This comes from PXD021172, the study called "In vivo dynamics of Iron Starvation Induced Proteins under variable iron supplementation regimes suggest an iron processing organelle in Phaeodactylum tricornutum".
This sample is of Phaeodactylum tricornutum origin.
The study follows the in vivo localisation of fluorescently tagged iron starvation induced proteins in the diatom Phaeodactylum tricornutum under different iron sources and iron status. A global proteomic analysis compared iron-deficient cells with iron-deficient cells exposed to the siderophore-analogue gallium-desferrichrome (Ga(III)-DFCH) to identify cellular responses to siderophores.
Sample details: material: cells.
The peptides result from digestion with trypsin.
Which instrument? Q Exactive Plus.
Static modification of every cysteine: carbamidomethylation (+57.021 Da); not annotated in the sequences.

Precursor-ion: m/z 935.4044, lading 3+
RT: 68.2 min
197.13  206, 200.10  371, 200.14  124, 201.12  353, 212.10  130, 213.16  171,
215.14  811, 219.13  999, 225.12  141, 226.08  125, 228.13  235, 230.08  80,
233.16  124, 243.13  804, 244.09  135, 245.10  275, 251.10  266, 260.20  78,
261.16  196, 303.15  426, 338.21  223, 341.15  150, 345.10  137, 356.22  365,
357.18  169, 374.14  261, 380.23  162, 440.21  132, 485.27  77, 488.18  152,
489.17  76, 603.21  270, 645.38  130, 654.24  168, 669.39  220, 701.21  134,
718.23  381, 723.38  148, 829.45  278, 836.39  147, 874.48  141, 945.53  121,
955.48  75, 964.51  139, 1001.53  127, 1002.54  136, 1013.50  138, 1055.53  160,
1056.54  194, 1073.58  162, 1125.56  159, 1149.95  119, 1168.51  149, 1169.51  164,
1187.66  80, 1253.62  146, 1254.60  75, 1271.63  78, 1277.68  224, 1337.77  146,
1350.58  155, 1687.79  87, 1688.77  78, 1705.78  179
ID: ELLFLDSHTSQTAM[Oxidation]DPM[Oxidation]ENDDYSI, 0.90
Modifications: oxidation on M14 and oxidation on M17
Molecular formula: C118H178N28O47S2
Calculated monoisotopic mass: 2803.1841 Da
Mass error: +2.6 ppm
Intensity explained: 46%
Species: Phaeodactylum tricornutum
Neutral mass: 2803.191 Da
Stretches of unproven order: E1-L2, F4-H8, S10-Q11, T12-D15, P16-Y22, S23-I24
Peak identities: 219.13 y2, 243.13 b2, 356.22 b3, 955.48 b8, 1056.54 b9, 1271.63 b11, 1705.78 b15, 201.12 y2-H2O, 225.12 b2-H2O, 338.21 b3-H2O, 485.27 b4-H2O, 1125.56 b10-H2O, 1253.62 b11-H2O, 1254.60 b11-NH3, 215.14 a2, 345.10 NDD internal, 374.14 PM[Oxidation]E internal, 488.18 PM[Oxidation]EN internal, 489.17 DPM[Oxidation]E internal, 603.21 PM[Oxidation]END internal, 718.23 PM[Oxidation]ENDD internal